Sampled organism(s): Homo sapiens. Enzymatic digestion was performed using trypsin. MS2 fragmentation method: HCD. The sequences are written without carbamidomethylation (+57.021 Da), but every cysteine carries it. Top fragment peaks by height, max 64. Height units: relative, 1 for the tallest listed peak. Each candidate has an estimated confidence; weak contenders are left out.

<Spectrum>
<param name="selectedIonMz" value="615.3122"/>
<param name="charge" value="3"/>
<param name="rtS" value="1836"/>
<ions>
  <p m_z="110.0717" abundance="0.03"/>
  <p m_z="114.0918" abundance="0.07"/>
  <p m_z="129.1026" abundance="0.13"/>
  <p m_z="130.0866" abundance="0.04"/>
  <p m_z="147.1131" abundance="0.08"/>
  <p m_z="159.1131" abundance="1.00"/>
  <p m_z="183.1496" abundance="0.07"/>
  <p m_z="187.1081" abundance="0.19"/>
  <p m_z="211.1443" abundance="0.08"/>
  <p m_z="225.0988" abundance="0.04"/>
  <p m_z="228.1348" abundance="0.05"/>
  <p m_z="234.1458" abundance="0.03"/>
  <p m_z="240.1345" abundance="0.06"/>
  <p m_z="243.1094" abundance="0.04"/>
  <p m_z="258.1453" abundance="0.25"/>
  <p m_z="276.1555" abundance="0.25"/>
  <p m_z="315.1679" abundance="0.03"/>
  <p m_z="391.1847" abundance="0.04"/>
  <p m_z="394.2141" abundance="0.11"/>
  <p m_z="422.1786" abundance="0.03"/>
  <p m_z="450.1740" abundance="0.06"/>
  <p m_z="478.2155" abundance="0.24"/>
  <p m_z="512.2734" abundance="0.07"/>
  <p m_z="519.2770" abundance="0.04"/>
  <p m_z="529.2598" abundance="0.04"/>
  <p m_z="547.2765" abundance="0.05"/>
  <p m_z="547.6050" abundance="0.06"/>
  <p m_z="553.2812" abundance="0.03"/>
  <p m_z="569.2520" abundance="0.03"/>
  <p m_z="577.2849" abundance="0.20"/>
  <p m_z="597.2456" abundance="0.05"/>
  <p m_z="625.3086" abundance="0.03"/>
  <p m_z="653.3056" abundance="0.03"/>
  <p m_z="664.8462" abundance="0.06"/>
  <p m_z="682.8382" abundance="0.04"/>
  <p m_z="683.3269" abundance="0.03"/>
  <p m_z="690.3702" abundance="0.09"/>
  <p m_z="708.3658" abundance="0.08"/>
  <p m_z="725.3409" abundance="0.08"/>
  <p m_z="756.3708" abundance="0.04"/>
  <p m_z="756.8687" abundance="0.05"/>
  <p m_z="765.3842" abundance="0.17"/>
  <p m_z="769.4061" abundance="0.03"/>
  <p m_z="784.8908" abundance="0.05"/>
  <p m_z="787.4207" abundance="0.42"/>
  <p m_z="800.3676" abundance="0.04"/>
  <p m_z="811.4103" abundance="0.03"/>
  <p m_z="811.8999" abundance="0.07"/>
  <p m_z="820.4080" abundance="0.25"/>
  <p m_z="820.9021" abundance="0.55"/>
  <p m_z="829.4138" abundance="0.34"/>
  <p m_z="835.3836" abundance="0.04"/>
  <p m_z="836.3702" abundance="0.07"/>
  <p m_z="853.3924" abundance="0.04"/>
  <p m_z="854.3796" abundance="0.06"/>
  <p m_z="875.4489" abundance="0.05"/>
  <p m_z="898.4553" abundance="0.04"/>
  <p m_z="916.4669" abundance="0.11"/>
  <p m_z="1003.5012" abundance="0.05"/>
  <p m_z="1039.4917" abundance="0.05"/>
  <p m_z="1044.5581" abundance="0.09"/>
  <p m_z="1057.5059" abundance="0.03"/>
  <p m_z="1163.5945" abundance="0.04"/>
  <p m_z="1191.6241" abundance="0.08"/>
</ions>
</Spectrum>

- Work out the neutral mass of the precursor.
  Neutral mass: 1842.915 Da; formula: (m/z − 1.00728) × 3.

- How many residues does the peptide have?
  A total of 16 residues.

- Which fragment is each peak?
  147.1131: y1
276.1555: y2
391.1847: y3
478.2155: y4
577.2849: y5
690.3702: y6
787.4207: y7
394.2141: y7^2+
916.4669: y8
1044.5581: y9
1191.6241: y10
664.8462: y11^2+
708.3658: y12^2+
765.3842: y13^2+
829.4138: y14^2+
553.2812: y14^3+
187.1081: b2
315.1679: b3
653.3056: b6
800.3676: b7
1057.5059: b9
529.2598: b9^2+
784.8908: b14^2+
129.1026: y1-18
130.0866: y1-17
258.1453: y2-18
769.4061: y7-18
898.4553: y8-18
756.3708: y13-18^2+
756.8687: y13-17^2+
820.4080: y14-18^2+
820.9021: y14-17^2+
1039.4917: b9-18
159.1131: a2
625.3086: a6
183.1496: internal PL-28
211.1443: internal PL
225.0988: internal SH
228.1348: internal VQ
243.1094: internal QN
512.2734: internal PLVSD
110.0717: immonium H

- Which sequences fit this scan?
  1) SVQNSHFKEPLVSDEK | 99%